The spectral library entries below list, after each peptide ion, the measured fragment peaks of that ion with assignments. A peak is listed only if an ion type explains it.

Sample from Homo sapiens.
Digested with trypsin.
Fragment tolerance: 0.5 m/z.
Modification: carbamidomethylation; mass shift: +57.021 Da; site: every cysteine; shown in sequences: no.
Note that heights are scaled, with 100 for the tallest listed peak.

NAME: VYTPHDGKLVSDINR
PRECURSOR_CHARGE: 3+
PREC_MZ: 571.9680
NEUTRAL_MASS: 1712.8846
#peak_mz	Rel. Int.	annotation
136.08	63.8	imm Y
175.08	21.9	y1
235.12	100.0	a2
263.15	49.5	b2
272.13	16.7	y2-17
418.68	39.8	y11^3+
501.26	17.0	y9^2+
558.87	21.8	y10^2+
566.26	22.6	prec-18^3+
604.27	67.1	y5
605.23	22.4	y5 13C
627.27	56.5	y11^2+
675.84	79.4	y12^2+
703.28	36.1	y6
726.35	22.9	y13^2+
816.45	25.2	y7
898.41	17.1	b8
1116.59	30.2	y10
ID confidence: 99%

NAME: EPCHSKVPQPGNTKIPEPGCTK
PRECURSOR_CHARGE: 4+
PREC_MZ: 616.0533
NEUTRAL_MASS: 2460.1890
#peak_mz	Rel. Int.	annotation
199.18	18.0	a2
394.71	35.2	y7^2+
451.32	8.0	y8^2+
465.16	10.9	y4
562.32	100.0	y5
563.32	22.1	y5 13C
593.35	26.0	b5-18
594.34	11.3	b5-18 13C
611.36	29.6	b5
691.18	12.4	y6 or y13-18^2+
699.87	39.9	y13^2+
721.32	11.9	b6-18
788.38	89.7	y7
789.39	33.1	y7 13C
812.43	9.0	y15^2+
820.44	26.6	b7-18
821.36	12.4	b7-18 13C
837.45	9.8	b15^2+
838.47	10.1	b7
901.46	10.3	y8
1045.48	11.0	b9-18
ID confidence: 99%

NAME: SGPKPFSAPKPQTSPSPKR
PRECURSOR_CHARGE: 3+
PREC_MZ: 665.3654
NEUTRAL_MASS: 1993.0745
#peak_mz	Rel. Int.	annotation
175.07	26.1	y1
242.05	14.4	b3
244.13	9.0	y4^2+
370.16	13.0	b4
499.25	62.0	y9^2+ or b10^2+
584.39	23.7	y5
585.39	11.3	y5 13C
611.77	14.2	y11^2+ or b12^2+
617.51	9.1	y17^3+
636.56	12.6	y18^3+
647.32	18.4	y12^2+
659.44	33.4	prec-18^3+
671.37	14.8	y6
690.76	8.1	y13^2+
701.29	8.2	b7
705.85	11.0	b14^2+
754.36	11.5	b15^2+ or b8-18
764.35	12.1	y14^2+
772.47	81.5	y7
773.32	30.5	y7 13C
812.94	100.0	y15^2+
997.54	84.7	y9 or b10
ID confidence: 99%

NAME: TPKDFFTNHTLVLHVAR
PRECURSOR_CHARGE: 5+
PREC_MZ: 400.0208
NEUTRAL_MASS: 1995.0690
#peak_mz	Rel. Int.	annotation
171.05	52.4	a2
175.17	54.3	y1
229.15	32.5	y2-17
246.16	39.6	y2
345.24	100.0	y3
482.27	39.6	y4
571.31	41.8	b5-18 or y10-18^2+
595.30	37.5	y5 or b10^2+
ID confidence: 99%

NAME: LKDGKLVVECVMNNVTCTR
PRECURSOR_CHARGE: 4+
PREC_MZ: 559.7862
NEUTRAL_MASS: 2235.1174
#peak_mz	Rel. Int.	annotation
175.06	6.5	y1
242.09	5.3	b2
258.10	6.2	y2-18
276.11	5.1	y2
436.14	16.0	y3
437.10	5.1	y3 13C
520.20	6.4	y4-17
537.22	100.0	y4
538.20	23.4	y4 13C
542.26	7.5	b5
547.97	5.0	y9^2+
571.76	11.9	b10^2+
621.31	15.7	b11^2+
636.36	13.1	y5
637.28	5.9	y5 13C
732.89	11.1	y12-18^2+
733.36	14.4	y6-17 or y12-17^2+
744.36	8.6	b13^2+
754.44	5.2	b7
800.88	6.3	b14^2+
853.45	6.3	b8
864.38	6.0	y7
982.58	5.2	b9
ID confidence: 99%

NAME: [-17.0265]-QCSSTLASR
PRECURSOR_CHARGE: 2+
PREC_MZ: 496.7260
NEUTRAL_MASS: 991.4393
#peak_mz	Rel. Int.	annotation
157.23	14.7	y1-18
175.23	37.2	y1
244.20	42.4	a2 or y2-18
262.22	52.9	y2
272.21	63.8	b2
333.29	100.0	y3
359.20	47.6	b3
428.25	13.1	b4-18
446.35	74.4	y4
447.39	25.8	y4 13C
547.36	64.6	y5
548.36	18.0	y5 13C
634.37	46.8	y6
635.38	18.5	y6 13C
721.36	66.8	y7
722.34	23.5	y7 13C
ID confidence: 99%